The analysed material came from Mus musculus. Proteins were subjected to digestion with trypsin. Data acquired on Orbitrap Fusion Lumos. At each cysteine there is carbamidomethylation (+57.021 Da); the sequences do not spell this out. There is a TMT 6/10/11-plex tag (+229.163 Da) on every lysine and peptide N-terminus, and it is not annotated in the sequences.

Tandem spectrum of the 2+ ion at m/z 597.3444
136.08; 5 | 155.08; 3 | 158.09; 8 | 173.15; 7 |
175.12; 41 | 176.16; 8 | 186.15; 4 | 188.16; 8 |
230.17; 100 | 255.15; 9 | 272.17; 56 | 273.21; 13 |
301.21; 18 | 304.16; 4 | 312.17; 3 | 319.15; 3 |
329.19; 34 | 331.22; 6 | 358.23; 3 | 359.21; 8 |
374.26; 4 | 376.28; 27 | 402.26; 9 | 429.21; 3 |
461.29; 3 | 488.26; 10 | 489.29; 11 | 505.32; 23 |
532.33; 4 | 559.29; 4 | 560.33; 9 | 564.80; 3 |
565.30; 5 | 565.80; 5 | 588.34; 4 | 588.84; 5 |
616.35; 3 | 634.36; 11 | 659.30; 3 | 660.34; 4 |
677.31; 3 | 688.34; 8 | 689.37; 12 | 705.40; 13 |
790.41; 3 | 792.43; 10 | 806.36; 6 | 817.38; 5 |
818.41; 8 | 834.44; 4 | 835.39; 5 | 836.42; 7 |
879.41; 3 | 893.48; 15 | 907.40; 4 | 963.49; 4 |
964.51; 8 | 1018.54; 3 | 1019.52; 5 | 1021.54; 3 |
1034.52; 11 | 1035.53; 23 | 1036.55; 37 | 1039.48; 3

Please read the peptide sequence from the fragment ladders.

The precursor sits at m/z 597.3444 with charge 2+, so the neutral mass is 1192.674 Da.

y series (read from the C-terminus; start 19.018, water plus a proton):
y1 376.28: +357.26 = K(+229.16)
y2 505.32: +129.04 = E
y3 634.36: +129.04 = E
y4 705.40: +71.04 = A
y5 792.43: +87.03 = S
y6 893.48: +101.05 = T
Subtract the last y ion from the whole peptide (MH+): 300.20 = A with the terminal +229.16

b-ion ladder, read starting at the N-terminus, from a single proton (1.007):
b1 301.21: +300.20 = A with the terminal +229.16
b2 402.26: +101.05 = T
b3 489.29: +87.03 = S
b4 560.33: +71.04 = A
b5 689.37: +129.04 = E
b6 818.41: +129.04 = E
The last b ion falls 357.26 short of MH+ minus water, which corresponds to K(+229.16)

The spectrum matches ATSAEEK, whose calculated mass is 1192.671 Da.

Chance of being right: 99%
Assigned peaks:
376.28 → y1
505.32 → y2
634.36 → y3
705.40 → y4
792.43 → y5
893.48 → y6
301.21 → b1
402.26 → b2
489.29 → b3
560.33 → b4
689.37 → b5
818.41 → b6
616.35 → y3-18
273.21 → a1
374.26 → a2
461.29 → a3
532.33 → a4
790.41 → a6
588.34 → parent-18^2+
230.17 → whole tag
588.84 → parent-18^2+ iso1